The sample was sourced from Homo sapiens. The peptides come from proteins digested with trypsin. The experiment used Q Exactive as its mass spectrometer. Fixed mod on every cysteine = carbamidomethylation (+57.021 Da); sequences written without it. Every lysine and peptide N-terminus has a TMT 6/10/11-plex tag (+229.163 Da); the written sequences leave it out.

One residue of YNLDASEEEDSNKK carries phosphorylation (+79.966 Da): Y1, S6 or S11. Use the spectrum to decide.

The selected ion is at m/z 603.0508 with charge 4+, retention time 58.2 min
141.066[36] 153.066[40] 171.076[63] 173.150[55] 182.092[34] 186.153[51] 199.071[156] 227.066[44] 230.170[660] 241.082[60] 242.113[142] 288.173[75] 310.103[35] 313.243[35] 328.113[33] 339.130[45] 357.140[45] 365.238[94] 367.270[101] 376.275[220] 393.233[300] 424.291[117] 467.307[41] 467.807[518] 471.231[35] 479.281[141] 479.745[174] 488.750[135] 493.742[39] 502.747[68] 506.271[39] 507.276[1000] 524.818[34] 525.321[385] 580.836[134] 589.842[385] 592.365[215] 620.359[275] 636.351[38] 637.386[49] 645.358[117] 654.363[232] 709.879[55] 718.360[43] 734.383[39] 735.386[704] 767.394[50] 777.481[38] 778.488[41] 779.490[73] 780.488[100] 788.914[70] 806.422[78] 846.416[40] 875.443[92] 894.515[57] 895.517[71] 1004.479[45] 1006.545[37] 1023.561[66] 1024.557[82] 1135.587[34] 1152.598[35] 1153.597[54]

The residue carrying it is S6: YNLDAS(ph)EEEDSNKK. Agreement with b1 at 393.233, b2 at 507.276 and b4 at 735.386 is found for S6 but not for Y1. y4++ at 467.807, y5++ at 525.321 and y6++ at 589.842 can be explained by S6 but not by S11.

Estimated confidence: firm, 99%
Fragment matches: cleaved tag (230.170) | a1 (365.238) | y2++ (367.270) | y1 (376.275) | b1 (393.233) | y3++ (424.291) | y4++ (467.807) | a2 (479.281) | b2 (507.276) | y5++ (525.321) | y6-H2O++ (580.836) | y6++ (589.842) | a3 (592.365) | b3 (620.359) | y7-H2O++ (645.358) | y7++ (654.363) | y8-H2O++ (709.879) | b4-NH3 (718.360) | b4 (735.386) | y10-H3PO4++ (788.914) | b5 (806.422) | b6-H3PO4 (875.443) | b7-H3PO4 (1004.479)